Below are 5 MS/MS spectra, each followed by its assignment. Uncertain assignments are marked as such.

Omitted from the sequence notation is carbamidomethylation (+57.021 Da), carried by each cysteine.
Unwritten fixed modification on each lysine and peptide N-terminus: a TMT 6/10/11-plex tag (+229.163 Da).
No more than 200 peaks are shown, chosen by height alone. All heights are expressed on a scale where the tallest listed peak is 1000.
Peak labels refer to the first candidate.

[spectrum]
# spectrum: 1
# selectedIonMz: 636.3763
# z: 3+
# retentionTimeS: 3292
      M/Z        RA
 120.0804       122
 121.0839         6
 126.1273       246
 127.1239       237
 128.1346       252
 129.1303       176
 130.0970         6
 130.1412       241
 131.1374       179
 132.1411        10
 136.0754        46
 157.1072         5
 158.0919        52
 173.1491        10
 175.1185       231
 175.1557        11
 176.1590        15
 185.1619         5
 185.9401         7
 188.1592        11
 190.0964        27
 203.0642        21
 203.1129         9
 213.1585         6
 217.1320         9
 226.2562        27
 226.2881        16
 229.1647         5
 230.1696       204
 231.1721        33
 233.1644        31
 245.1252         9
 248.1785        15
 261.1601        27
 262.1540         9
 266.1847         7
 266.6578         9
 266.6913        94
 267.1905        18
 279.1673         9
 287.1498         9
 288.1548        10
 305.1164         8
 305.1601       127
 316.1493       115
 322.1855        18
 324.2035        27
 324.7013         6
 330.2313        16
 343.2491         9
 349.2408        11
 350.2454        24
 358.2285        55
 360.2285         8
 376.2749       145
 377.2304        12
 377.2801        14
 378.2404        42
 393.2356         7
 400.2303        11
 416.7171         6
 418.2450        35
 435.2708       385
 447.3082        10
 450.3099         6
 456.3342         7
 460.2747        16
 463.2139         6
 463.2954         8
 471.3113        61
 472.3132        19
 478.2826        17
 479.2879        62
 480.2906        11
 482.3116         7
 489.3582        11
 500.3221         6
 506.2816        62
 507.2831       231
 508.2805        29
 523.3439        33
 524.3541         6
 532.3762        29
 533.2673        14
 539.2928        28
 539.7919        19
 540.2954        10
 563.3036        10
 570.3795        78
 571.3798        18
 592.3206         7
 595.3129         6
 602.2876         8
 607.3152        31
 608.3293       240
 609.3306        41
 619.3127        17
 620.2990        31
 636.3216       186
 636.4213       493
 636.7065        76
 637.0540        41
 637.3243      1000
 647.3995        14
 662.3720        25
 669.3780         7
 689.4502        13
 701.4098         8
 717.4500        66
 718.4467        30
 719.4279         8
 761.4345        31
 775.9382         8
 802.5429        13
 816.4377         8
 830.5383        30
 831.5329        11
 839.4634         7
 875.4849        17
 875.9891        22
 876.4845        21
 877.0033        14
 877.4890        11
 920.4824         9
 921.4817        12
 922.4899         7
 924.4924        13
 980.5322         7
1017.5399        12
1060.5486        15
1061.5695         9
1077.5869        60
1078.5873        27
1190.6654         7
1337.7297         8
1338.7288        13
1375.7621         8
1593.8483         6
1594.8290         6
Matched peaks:
* 175.1185 = y1 +R
* 532.3762 = y2 +K
* 266.6913 = y2++
* 647.3995 = y3 +D
* 324.2035 = y3++
* 980.5322 = y6 +FAD
* 1077.5869 = y7 +P
* 539.2928 = y7++
* 1190.6654 = y8 +L
* 1337.7297 = y9 +F
* 669.3780 = y9++
* 358.2285 = b1 +Q
* 471.3113 = b2 +L
* 570.3795 = b3 +V
* 717.4500 = b4 +F
* 830.5383 = b5 +L
* 1375.7621 = b10
* 157.1072 = y1-H2O
* 158.0919 = y1-NH3
* 816.4377 = y5-NH3
* 1060.5486 = y7-NH3
* 330.2313 = a1
* 689.4502 = a4
* 360.2285 = LVF internal
* 120.0804 = immonium F
* 230.1696 = whole tag
* 126.1273 = reporter
* 127.1239 = reporter
* 128.1346 = reporter
* 129.1303 = reporter
* 130.1412 = reporter
* 131.1374 = reporter
* 121.0839 = immonium F iso1
* 132.1411 = reporter iso1
* 231.1721 = whole tag iso1
* 267.1905 = y2++ iso1
* 472.3132 = b2 iso1
* 539.7919 = y7++ iso1
* 540.2954 = y7++ iso2
* 571.3798 = b3 iso1
* 718.4467 = b4 iso1
* 1078.5873 = y7 iso1
Possible identities:
1) QLVFLPFADDKR	99%
Chemical formula: C84[13C]8H145N19[15N]2O22 | Precursor error: -0.6 ppm | Explained intensity: 39% | Taxon: Homo sapiens

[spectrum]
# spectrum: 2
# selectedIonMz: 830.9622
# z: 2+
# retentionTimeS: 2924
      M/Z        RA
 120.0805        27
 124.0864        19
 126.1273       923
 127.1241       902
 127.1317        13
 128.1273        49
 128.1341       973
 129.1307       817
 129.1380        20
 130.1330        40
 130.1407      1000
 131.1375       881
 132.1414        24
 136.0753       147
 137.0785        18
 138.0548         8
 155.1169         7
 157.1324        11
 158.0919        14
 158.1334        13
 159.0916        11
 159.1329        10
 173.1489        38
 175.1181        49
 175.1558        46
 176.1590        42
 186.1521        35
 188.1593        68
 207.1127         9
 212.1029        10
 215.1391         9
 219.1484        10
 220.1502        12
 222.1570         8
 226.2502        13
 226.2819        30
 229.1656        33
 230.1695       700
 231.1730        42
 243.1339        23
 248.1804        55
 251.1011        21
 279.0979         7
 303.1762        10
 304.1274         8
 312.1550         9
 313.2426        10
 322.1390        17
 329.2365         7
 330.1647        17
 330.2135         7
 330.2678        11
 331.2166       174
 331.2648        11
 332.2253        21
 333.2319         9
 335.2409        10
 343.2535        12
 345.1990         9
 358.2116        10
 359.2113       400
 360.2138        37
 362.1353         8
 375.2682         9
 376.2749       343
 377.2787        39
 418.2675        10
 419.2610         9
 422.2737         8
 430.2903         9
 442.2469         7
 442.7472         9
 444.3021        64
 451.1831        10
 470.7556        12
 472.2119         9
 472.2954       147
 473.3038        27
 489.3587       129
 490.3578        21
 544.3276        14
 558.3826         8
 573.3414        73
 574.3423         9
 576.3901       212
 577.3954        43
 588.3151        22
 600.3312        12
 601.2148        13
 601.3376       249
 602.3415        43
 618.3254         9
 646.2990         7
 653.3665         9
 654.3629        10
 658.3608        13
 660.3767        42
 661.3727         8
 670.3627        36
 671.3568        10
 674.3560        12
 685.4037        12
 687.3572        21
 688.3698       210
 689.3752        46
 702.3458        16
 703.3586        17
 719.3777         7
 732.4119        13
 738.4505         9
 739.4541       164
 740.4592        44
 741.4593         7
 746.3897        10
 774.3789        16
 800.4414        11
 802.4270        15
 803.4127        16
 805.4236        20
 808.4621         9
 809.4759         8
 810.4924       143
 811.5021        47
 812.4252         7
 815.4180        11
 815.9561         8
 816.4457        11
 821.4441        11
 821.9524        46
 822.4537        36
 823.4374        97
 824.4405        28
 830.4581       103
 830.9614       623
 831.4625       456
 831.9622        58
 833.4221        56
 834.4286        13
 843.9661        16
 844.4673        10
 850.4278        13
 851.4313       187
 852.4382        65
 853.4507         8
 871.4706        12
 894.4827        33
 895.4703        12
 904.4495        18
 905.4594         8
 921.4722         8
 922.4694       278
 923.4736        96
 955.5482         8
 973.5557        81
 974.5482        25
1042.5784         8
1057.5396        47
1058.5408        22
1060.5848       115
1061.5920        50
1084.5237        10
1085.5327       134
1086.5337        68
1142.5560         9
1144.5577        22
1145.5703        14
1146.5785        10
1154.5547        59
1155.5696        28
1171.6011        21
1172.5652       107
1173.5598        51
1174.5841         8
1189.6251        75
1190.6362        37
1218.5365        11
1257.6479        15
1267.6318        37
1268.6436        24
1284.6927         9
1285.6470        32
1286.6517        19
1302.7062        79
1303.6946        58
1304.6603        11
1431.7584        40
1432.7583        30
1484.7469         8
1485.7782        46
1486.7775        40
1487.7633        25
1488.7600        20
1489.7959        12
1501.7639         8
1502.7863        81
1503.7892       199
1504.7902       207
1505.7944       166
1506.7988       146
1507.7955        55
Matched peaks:
* 376.2749 = y1 +K
* 489.3587 = y2 +L
* 576.3901 = y3 +S
* 739.4541 = y4 +Y
* 810.4924 = y5 +A
* 973.5557 = y6 +Y
* 1060.5848 = y7 +S
* 1189.6251 = y8 +E
* 1302.7062 = y9 +L
* 359.2113 = b1 +E
* 472.2954 = b2 +L
* 601.3376 = b3 +E
* 688.3698 = b4 +S
* 851.4313 = b5 +Y
* 922.4694 = b6 +A
* 1085.5327 = b7 +Y
* 1172.5652 = b8 +S
* 1285.6470 = b9 +L
* 558.3826 = y3-H2O
* 955.5482 = y6-H2O
* 1042.5784 = y7-H2O
* 1284.6927 = y9-H2O
* 670.3627 = b4-H2O
* 833.4221 = b5-H2O
* 1154.5547 = b8-H2O
* 1267.6318 = b9-H2O
* 331.2166 = a1
* 444.3021 = a2
* 573.3414 = a3
* 660.3767 = a4
* 823.4374 = a5
* 1057.5396 = a7
* 1257.6479 = a9
* 821.9524 = precursor-H2O++
* 830.9614 = precursor++
* 215.1391 = LE-CO internal
* 243.1339 = LE internal
* 251.1011 = SY internal
* 304.1274 = SYA-H2O internal
* 312.1550 = LES-H2O internal
* 322.1390 = SYA internal
* 330.1647 = LES internal
* 451.1831 = ESYA internal
* 136.0753 = immonium Y
* 230.1695 = whole tag
* 126.1273 = reporter
* 127.1241 = reporter
* 127.1317 = reporter
* 128.1273 = reporter
* 128.1341 = reporter
* 129.1307 = reporter
* 129.1380 = reporter
* 130.1330 = reporter
* 130.1407 = reporter
* 131.1375 = reporter
* 132.1414 = reporter iso1
* 137.0785 = immonium Y iso1
* 231.1730 = whole tag iso1
* 360.2138 = b1 iso1
* 377.2787 = y1 iso1
* 490.3578 = y2 iso1
* 574.3423 = a3 iso1
* 577.3954 = y3 iso1
* 602.3415 = b3 iso1
* 689.3752 = b4 iso1
* 740.4592 = y4 iso1
* 741.4593 = y4 iso2
* 811.5021 = y5 iso1
* 822.4537 = precursor-H2O++ iso1
* 824.4405 = a5 iso1
* 831.4625 = precursor++ iso1
* 831.9622 = precursor++ iso2
* 834.4286 = b5-H2O iso1
* 852.4382 = b5 iso1
* 923.4736 = b6 iso1
* 1058.5408 = a7 iso1
* 1061.5920 = y7 iso1
* 1086.5337 = b7 iso1
* 1173.5598 = b8 iso1
* 1190.6362 = y8 iso1
* 1268.6436 = b9-H2O iso1
* 1286.6517 = b9 iso1
Possible identities:
1) ELESYAYSLK	99%
Chemical formula: C71[13C]8H123N13[15N]2O23 | Precursor error: -1.6 ppm | Explained intensity: 82% | Taxon: Homo sapiens

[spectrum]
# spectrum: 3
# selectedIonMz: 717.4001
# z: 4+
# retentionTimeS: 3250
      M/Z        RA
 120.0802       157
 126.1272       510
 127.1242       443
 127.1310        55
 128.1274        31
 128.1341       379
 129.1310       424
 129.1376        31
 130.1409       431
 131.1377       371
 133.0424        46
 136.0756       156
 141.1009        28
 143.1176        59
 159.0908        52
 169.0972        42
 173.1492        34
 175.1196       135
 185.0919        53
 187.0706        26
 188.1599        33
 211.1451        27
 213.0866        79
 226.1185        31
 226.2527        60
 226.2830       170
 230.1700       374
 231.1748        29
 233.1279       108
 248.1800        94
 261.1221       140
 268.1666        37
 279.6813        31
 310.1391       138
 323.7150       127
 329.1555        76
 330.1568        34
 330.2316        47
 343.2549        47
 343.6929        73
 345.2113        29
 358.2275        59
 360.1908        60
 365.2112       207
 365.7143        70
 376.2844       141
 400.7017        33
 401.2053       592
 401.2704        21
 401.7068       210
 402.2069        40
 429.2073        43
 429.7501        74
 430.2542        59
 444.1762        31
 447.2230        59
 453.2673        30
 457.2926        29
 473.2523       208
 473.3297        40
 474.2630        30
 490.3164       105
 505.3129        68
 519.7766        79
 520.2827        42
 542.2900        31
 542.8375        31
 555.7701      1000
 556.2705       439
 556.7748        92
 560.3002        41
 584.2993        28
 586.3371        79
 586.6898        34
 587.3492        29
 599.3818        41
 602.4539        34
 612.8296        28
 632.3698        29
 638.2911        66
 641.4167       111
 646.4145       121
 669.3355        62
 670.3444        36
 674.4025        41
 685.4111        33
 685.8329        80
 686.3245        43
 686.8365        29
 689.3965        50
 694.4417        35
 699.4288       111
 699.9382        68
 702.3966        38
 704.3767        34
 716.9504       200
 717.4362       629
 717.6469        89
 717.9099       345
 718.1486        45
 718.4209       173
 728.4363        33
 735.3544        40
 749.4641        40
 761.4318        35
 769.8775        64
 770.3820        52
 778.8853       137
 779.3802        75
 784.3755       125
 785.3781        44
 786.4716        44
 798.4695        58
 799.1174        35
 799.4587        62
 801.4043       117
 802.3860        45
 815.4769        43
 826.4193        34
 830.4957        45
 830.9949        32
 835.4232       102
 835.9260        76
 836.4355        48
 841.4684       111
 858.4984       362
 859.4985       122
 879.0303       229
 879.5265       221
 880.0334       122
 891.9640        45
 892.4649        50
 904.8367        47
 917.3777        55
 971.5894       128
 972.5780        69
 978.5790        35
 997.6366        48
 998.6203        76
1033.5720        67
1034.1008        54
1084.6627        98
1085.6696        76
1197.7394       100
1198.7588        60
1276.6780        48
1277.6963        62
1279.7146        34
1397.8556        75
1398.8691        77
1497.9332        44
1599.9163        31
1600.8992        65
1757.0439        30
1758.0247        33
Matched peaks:
* 175.1196 = y1 +R
* 646.4145 = y3 +KN
* 323.7150 = y3++
* 761.4318 = y4 +D
* 858.4984 = y5 +P
* 429.7501 = y5++
* 971.5894 = y6 +L
* 1084.6627 = y7 +L
* 542.8375 = y7++
* 1197.7394 = y8 +L
* 599.3818 = y8++
* 1397.8556 = y10 +SL
* 699.4288 = y10++
* 830.4957 = y12++ +YV
* 1757.0439 = y13 +P
* 879.0303 = y13++
* 689.3965 = y16+++ +PPD
* 358.2275 = b1 +Q
* 473.2523 = b2 +N[+0.9840]
* 343.6929 = b4++ +GR
* 801.4043 = b5 +D
* 401.2053 = b5++
* 555.7701 = b8++ +PPD
* 685.8329 = b10++ +PY
* 735.3544 = b11++ +V
* 778.8853 = b12++ +S
* 835.4232 = b13++ +L
* 891.9640 = b14++ +L
* 841.4684 = y5-NH3
* 784.3755 = b5-NH3
* 769.8775 = b12-H2O++
* 826.4193 = b13-H2O++
* 330.2316 = a1
* 185.0919 = DP-CO internal
* 211.1451 = LP internal
* 213.0866 = DP internal
* 233.1279 = PY-CO internal
* 261.1221 = PY internal
* 310.1391 = DPP internal
* 329.1555 = N[+0.9840]GR internal
* 360.1908 = PYV internal
* 447.2230 = PYVS internal
* 136.0756 = immonium Y
* 230.1700 = whole tag
* 126.1272 = reporter
* 127.1242 = reporter
* 127.1310 = reporter
* 128.1274 = reporter
* 128.1341 = reporter
* 129.1310 = reporter
* 129.1376 = reporter
* 130.1409 = reporter
* 131.1377 = reporter
* 231.1748 = whole tag iso1
* 330.1568 = N[+0.9840]GR internal iso1
* 401.7068 = b5++ iso1
* 402.2069 = b5++ iso2
* 430.2542 = y5++ iso1
* 556.2705 = b8++ iso1
* 556.7748 = b8++ iso2
* 770.3820 = b12-H2O++ iso1
* 779.3802 = b12++ iso1
* 785.3781 = b5-NH3 iso1
* 830.9949 = y12++ iso1
* 835.9260 = b13++ iso1
* 859.4985 = y5 iso1
* 879.5265 = y13++ iso1
* 880.0334 = y13++ iso2
* 892.4649 = b14++ iso1
* 1085.6696 = y7 iso1
* 1398.8691 = y10 iso1
Possible identities:
1) QN[+0.9840]GRDPPDPYVSLLLLPDKNR	99%
Chemical formula: C122[13C]8H210N32[15N]2O38 | Precursor error: -1.4 ppm | Explained intensity: 65% | Taxon: Homo sapiens

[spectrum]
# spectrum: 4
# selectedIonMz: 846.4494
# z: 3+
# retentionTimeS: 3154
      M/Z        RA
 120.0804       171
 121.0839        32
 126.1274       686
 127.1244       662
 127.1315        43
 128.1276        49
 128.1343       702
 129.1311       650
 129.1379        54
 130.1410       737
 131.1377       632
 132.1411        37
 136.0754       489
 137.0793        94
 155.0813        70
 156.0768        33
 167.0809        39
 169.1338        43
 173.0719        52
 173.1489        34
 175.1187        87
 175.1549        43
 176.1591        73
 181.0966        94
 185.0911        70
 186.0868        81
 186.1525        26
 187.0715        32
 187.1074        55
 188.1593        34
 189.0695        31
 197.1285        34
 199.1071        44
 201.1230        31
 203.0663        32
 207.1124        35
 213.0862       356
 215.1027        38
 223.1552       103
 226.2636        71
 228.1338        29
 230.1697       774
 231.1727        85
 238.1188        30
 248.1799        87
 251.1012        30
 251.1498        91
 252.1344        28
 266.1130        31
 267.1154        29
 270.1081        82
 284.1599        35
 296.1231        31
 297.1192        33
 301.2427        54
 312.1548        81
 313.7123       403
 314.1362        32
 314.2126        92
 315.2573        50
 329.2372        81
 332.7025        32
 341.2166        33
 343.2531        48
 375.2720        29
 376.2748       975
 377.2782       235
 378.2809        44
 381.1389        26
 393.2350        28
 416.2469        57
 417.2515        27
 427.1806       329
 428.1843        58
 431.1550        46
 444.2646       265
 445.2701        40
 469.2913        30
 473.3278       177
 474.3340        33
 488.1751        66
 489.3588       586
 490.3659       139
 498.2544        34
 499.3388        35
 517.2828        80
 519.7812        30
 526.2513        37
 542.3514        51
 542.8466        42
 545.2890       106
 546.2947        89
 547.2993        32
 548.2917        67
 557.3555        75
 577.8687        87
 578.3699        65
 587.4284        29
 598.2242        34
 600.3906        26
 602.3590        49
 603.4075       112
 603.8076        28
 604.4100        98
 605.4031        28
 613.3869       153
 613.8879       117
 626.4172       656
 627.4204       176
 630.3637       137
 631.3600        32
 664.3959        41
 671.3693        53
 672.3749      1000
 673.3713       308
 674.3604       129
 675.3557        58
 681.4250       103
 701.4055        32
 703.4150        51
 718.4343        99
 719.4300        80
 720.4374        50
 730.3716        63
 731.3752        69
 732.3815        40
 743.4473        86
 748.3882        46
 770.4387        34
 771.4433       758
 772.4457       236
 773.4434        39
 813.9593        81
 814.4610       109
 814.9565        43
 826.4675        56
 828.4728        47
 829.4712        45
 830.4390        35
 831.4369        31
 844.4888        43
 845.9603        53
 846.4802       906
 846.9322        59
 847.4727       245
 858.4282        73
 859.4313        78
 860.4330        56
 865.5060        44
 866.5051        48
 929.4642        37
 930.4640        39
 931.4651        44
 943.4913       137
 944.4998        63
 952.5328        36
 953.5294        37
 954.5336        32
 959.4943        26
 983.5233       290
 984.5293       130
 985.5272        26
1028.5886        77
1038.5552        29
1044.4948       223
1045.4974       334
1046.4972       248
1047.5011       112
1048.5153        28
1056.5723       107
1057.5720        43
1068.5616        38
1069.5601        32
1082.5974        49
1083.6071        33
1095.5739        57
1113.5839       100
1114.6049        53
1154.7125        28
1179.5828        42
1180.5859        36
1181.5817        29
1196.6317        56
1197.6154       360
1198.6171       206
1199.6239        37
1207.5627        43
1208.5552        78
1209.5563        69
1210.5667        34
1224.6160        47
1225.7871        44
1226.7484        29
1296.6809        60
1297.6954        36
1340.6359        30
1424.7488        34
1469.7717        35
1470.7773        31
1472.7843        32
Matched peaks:
* 376.2748 = y1 +K
* 489.3588 = y2 +L
* 626.4172 = y3 +H
* 313.7123 = y3++
* 844.4888 = y4 +W[+31.9898]
* 1056.5723 = y6 +PD
* 1113.5839 = y7 +G
* 329.2372 = b1 +V
* 444.2646 = b2 +D
* 672.3749 = b4 +ID
* 771.4433 = b5 +V
* 983.5233 = b7 +PD
* 1082.5974 = b8 +V
* 1197.6154 = b9 +D
* 1296.6809 = b10 +V
* 1424.7488 = b11 +Q
* 1038.5552 = y6-H2O
* 519.7812 = y6-H2O++
* 1095.5739 = y7-H2O
* 548.2917 = y7-H2O++
* 1224.6160 = y8-NH3
* 301.2427 = a1
* 743.4473 = a5
* 155.0813 = GP internal
* 169.1338 = VP-CO internal
* 185.0911 = PD-CO internal
* 186.0868 = QG internal
* 187.1074 = DV-CO internal
* 197.1285 = VP internal
* 213.0862 = PD internal
* 215.1027 = DV internal
* 223.1552 = HL-CO internal
* 228.1338 = VQ internal
* 251.1498 = HL internal
* 270.1081 = GPD internal
* 312.1548 = DVP internal
* 427.1806 = DVPD internal
* 431.1550 = PDW[+31.9898] internal
* 488.1751 = GPDW[+31.9898] internal
* 526.2513 = PDVDV internal
* 230.1697 = whole tag
* 126.1274 = reporter
* 127.1244 = reporter
* 127.1315 = reporter
* 128.1276 = reporter
* 128.1343 = reporter
* 129.1311 = reporter
* 129.1379 = reporter
* 130.1410 = reporter
* 131.1377 = reporter
* 132.1411 = reporter iso1
* 231.1727 = whole tag iso1
* 314.2126 = y3++ iso1
* 377.2782 = y1 iso1
* 378.2809 = y1 iso2
* 428.1843 = DVPD internal iso1
* 445.2701 = b2 iso1
* 490.3659 = y2 iso1
* 627.4204 = y3 iso1
* 772.4457 = b5 iso1
* 773.4434 = b5 iso2
* 984.5293 = b7 iso1
* 985.5272 = b7 iso2
* 1057.5720 = y6 iso1
* 1083.6071 = b8 iso1
* 1198.6171 = b9 iso1
* 1199.6239 = b9 iso2
* 1297.6954 = b10 iso1
Possible identities:
1) VDIDVPDVDVQGPDW[+31.9898]HLK	90%
Chemical formula: C108[13C]8H179N25[15N]2O36 | Precursor error: +1.9 ppm | Explained intensity: 60% | Taxon: Homo sapiens

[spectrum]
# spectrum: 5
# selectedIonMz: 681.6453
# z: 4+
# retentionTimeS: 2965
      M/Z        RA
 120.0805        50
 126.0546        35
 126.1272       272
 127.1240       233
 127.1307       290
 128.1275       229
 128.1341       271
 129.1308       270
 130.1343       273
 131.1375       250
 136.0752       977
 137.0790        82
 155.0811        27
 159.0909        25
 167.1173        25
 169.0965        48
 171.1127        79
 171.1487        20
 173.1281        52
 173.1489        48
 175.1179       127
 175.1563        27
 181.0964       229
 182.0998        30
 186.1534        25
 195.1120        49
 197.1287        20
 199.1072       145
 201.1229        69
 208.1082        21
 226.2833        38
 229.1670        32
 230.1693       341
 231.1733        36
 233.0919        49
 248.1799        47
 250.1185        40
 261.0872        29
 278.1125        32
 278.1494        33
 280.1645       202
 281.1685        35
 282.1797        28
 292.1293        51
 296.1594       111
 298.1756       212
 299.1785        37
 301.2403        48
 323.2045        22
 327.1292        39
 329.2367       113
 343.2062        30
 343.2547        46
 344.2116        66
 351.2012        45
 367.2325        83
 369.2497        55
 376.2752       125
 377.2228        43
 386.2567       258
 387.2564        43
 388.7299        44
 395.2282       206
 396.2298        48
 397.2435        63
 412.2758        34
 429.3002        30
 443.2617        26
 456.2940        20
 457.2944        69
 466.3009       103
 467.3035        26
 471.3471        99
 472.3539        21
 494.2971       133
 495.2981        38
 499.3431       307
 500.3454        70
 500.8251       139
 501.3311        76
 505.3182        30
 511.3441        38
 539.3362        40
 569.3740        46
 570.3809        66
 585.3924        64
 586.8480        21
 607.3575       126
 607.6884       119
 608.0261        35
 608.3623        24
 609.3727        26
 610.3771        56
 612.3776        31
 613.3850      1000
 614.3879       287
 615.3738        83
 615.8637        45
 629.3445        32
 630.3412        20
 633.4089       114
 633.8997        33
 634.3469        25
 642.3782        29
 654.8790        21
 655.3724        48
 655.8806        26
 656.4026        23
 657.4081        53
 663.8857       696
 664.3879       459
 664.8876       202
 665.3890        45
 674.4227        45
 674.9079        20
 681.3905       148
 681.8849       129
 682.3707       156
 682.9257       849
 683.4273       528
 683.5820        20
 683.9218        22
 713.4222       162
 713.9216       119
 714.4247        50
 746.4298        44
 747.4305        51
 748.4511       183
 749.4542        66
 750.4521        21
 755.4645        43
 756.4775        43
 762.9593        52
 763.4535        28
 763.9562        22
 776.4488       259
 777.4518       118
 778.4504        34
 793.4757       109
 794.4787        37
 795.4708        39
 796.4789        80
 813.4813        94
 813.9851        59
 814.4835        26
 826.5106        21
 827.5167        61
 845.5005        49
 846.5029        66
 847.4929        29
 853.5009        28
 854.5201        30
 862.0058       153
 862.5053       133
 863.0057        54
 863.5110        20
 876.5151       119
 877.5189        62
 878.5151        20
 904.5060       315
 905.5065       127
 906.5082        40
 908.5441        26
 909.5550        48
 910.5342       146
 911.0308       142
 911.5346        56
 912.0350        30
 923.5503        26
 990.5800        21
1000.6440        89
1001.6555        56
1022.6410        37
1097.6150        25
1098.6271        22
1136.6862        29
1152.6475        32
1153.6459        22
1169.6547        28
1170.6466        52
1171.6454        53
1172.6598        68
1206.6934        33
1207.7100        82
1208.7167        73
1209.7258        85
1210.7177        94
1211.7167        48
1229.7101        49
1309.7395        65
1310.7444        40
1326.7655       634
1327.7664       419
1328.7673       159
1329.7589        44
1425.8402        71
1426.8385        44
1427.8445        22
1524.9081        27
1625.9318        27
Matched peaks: no ion series assigned
Possible identities: unidentified

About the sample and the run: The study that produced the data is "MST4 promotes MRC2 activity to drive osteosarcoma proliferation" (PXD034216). The origin of the sample is Homo sapiens. Recorded for this sample: strain: SaOS-2; material: osteosarcoma cells; tmt mix: MST4 overexpression and empty vector control, three replicates each. The proteins had been digested by trypsin. Mass spectrometer Orbitrap Fusion, fragmentation HCD.